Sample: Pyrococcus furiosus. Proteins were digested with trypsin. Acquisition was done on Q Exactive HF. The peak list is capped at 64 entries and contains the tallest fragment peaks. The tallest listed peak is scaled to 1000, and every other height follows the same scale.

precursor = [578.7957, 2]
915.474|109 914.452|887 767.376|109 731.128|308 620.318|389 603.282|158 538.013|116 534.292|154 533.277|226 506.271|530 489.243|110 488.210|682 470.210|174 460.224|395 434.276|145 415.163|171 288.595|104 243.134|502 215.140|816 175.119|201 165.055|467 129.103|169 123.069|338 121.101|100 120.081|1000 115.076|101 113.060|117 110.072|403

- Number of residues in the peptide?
  Residues: 9.

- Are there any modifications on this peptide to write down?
  No.

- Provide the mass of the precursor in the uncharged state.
  By the relation M = (m/z − 1.00728) × 2, M is 1155.577 Da.

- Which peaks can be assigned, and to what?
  [(120.08, "F immonium"), (914.45, "y_7"), (215.14, "a_2"), (506.27, "y_4"), (243.13, "b_2"), (620.32, "y_5"), (175.12, "y_1"), (603.28, "y_5-NH3"), (489.24, "y_4-NH3"), (767.38, "y_6")]

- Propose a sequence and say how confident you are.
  {"LEFFNPFSR": "99%"}